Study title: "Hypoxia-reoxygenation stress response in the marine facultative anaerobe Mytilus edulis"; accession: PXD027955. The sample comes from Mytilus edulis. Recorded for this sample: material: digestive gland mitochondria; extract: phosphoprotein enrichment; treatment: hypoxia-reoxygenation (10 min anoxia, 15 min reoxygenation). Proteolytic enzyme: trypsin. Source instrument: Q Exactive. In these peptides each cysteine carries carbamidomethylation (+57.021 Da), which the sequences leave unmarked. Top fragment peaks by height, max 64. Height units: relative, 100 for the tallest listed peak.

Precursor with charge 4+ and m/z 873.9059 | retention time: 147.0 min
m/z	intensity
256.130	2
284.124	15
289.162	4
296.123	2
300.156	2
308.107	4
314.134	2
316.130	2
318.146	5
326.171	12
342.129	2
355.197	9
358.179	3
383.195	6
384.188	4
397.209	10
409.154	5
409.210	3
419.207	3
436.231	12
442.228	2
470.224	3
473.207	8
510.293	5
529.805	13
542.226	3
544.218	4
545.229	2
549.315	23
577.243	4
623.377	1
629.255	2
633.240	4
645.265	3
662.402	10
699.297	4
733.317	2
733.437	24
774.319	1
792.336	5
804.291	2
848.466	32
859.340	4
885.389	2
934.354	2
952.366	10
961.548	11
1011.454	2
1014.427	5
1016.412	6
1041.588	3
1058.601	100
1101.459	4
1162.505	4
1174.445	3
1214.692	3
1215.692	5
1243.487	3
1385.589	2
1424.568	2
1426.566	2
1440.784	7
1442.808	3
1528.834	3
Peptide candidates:
1) FCTPASQCPIM[Oxidation]DPEWESPEGVPIDAIIFGGR [very high]
Mods: oxidation on M11; Theoretical neutral mass: 3491.5836 Da; Explained intensity: 83%; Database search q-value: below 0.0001; Protein: phosphoenolpyruvate carboxykinase (GTP) (MEDL_62346, A0A8S3VAP4); Protein positions: 441-471; Organism: Mytilus edulis; Measured neutral mass: 3491.594 Da; Order not fixed by the main ion series: F1-C2, P4-A5, S6-Q7, P9-I10, M11-D12, P13-S17, P18-E19, G20-V21, G29-R31
Fragment ions: PAS internal at 256.130, PEG internal at 284.124, y3 at 289.162, ESP-H2O internal at 296.123, IDA internal at 300.156, b2 at 308.107, ESP internal at 314.134, EW internal at 316.130, PID internal at 326.171, DPE internal at 342.129, PIM[Oxidation] internal at 358.179, PEGV internal at 383.195, PASQ internal at 384.188, PIDA internal at 397.209, b3 at 409.154, y4-NH3 at 419.207, y4 at 436.231, PIM[Oxidation]D internal at 473.207, PIDAI internal at 510.293, y10(2+) at 529.805, PEWE internal at 542.226, PASQC internal at 544.218, y5 at 549.315, b5 at 577.243, PIDAII internal at 623.377, PEWES internal at 629.255, y6 at 662.402, y7 at 733.437, b7-H2O at 774.319, b7 at 792.336, y8 at 848.466, b8-H2O at 934.354, b8 at 952.366, y9 at 961.548, y10 at 1058.601, b10 at 1162.505, y12 at 1214.692, y12+i at 1215.692, b12 at 1424.568, y14 at 1440.784